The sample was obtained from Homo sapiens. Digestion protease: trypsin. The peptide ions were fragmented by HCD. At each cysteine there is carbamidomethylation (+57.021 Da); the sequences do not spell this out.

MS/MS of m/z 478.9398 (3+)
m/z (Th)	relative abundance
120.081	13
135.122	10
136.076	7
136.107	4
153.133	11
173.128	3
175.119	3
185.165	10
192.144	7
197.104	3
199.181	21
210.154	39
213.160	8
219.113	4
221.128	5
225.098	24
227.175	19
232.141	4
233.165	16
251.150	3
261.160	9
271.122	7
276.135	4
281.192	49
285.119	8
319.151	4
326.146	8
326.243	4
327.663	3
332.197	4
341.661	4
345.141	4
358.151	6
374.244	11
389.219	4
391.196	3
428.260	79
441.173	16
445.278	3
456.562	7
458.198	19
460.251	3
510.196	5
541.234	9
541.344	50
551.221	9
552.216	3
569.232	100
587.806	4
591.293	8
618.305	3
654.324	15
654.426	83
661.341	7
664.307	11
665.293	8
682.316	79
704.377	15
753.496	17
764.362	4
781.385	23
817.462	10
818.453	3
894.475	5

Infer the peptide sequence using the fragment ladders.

The neutral mass is 1433.798 Da for the 3+ precursor at m/z 478.9398.

y ions in order from the C-terminus, measured from water plus a proton (19.018):
y1 153.133: +134.115 = K(+6.02)
y2 210.154: +57.021 = G
y3 281.192: +71.038 = A
y4 428.260: +147.068 = F
y5 541.344: +113.084 = L/I
y6 654.426: +113.082 = L/I
y7 753.496: +99.070 = V
The last y ion falls 681.31 short of MH+, which corresponds to an unread stretch

b series | from N-terminus | start H+ (1.007):
b2 225.098: +224.091 = a gap that may be H + S (this step gives no order)
b3 326.146: +101.048 = T
b4 441.173: +115.027 = D
b5 569.232: +128.059 = Q
b6 682.316: +113.084 = L/I
b7 781.385: +99.069 = V
b8 894.475: +113.090 = L/I

What the steps support is <gap 224.091>TDQLVLLFAGK[+6.0201]; they leave the rest open. L stands for leucine or isoleucine, which have the same mass.

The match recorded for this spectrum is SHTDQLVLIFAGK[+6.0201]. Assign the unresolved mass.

- SH: calculated 224.091, observed 224.091
Total: 1433.797 Da calculated, 1433.798 Da from the precursor.

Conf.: near certain, 99%
Ions assigned: [(120.081, "imm(F)"), (135.122, "y1-18"), (136.107, "y1-17"), (153.133, "y1"), (185.165, "internal LV-28"), (192.144, "y2-18"), (197.104, "a2"), (199.181, "internal LI-28"), (210.154, "y2"), (213.160, "internal LV"), (219.113, "internal FA"), (225.098, "b2"), (227.175, "internal LI"), (233.165, "internal IF-28"), (261.160, "internal IF"), (276.135, "internal FAG"), (281.192, "y3"), (285.119, "b5(2+)"), (326.146, "b3"), (326.243, "internal LVL"), (332.197, "internal IFA"), (341.661, "b6(2+)"), (345.141, "internal TDQ"), (374.244, "internal LIF"), (389.219, "internal IFAG"), (391.196, "b7(2+)"), (428.260, "y4"), (441.173, "b4"), (445.278, "internal LIFA"), (541.234, "a5"), (541.344, "y5"), (551.221, "b5-18"), (552.216, "b5-18 M+1"), (569.232, "b5"), (654.324, "a6"), (654.426, "y6"), (664.307, "b6-18"), (665.293, "b6-17"), (682.316, "b6"), (753.496, "y7"), (764.362, "b7-17"), (781.385, "b7"), (894.475, "b8")]